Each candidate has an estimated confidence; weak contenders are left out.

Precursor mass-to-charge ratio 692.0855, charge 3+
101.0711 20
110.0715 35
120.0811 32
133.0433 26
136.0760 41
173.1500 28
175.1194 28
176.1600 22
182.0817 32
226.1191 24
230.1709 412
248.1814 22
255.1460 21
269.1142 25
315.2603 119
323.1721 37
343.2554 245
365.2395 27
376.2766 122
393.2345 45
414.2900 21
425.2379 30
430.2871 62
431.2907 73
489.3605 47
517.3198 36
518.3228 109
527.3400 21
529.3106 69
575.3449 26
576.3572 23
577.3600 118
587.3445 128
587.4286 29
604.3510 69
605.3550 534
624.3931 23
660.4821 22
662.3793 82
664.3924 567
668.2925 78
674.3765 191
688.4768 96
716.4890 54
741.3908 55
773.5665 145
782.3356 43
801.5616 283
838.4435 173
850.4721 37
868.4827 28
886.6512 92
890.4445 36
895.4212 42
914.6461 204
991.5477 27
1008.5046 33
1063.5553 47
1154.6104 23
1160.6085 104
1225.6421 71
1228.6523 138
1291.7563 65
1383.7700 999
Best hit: (+229.16)-K(+229.16)TLIPPQPPDVASPR
How sure: 99%
Runners-up: nothing close
PTMs: a TMT 6/10/11-plex tag on the N-terminus and a TMT 6/10/11-plex tag on K1
Elemental formula: C89[13C]8H162N22[15N]2O25
Calculated monoisotopic mass: 2073.2352 Da
Mass error: -0.3 ppm
Intensity explained: 28%
Cleavages seen: 9 of 14
Order taken from the database: P6-Q7, P9-D10, V11-P14
Interpreted peaks: 230.1709 -> whole tag; 801.5616 -> b3+; 914.6461 -> b4+; 838.4435 -> y8+; 773.5665 -> a3+; 1160.6085 -> y11+; 688.4768 -> b2+; 886.6512 -> a4+; 529.3106 -> y5+; 741.3908 -> y7+; 1063.5553 -> y10+; 425.2379 -> y12+++; 587.4286 -> b1+; 175.1194 -> y1+; 660.4821 -> a2+; 255.1460 -> y2-NH3+; 101.0711 -> imm. Q

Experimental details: The sample originates from Homo sapiens. Recorded for this sample: strain: iPSC line with NKX2-1 GFP and SFTPC tdTomato reporters; material: iPSC-derived alveolar epithelial type 2 cells; genotype: doxycycline-inducible KRAS G12D in AAVS1; extract: whole proteome; tmt mix: doxycycline vs vehicle. Protease: trypsin. Mass spectrometer: Q Exactive HF-X. The software merged each recognised isotope cluster into one peak at charge 1.